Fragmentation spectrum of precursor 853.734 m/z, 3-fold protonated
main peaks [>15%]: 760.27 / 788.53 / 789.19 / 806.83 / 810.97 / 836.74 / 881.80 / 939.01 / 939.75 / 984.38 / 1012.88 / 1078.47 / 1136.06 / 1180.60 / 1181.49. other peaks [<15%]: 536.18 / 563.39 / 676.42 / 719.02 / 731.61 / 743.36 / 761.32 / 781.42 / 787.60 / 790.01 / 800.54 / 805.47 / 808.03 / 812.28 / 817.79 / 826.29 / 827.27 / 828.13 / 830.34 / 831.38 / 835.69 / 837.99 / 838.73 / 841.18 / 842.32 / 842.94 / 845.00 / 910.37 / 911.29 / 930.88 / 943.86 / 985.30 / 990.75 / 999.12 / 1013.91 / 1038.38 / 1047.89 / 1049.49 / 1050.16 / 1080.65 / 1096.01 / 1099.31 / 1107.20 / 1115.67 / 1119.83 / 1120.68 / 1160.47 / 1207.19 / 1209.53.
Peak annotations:
y5 563.39
y6 +L 676.42
y7 +E 805.47
y13²⁺ 731.61
y14²⁺ +G 760.27
y15²⁺ +G 788.53
y17²⁺ +AD 881.80
y18²⁺ +D 939.01
y19²⁺ +F 1012.88
y23³⁺ 830.34
b5 536.18
b9 984.38
b19²⁺ 999.12
y20²⁺ or b21²⁺ 1078.47
b9 isotope 985.30
Putative peptide: AAFDMFDADGGGDISVK[+57.0215]ELGTVMR
Confidence in the match: very low, 30%
Other candidates: AAFDMFDADGGGD[+57.0215]ISVKELGTVMR - very low, 20%
Measured neutral mass: 2558.180 Da

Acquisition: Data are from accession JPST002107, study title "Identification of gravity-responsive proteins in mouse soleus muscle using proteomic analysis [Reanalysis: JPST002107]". The sample derives from Mus musculus. Recorded for this sample: strain: C57BL/6J; material: soleus muscle; treatment: hypergravity. Proteolysis was carried out with trypsin. The instrument used was LTQ Orbitrap Elite. Fragment masses are of low resolution, good to about 0.5 m/z.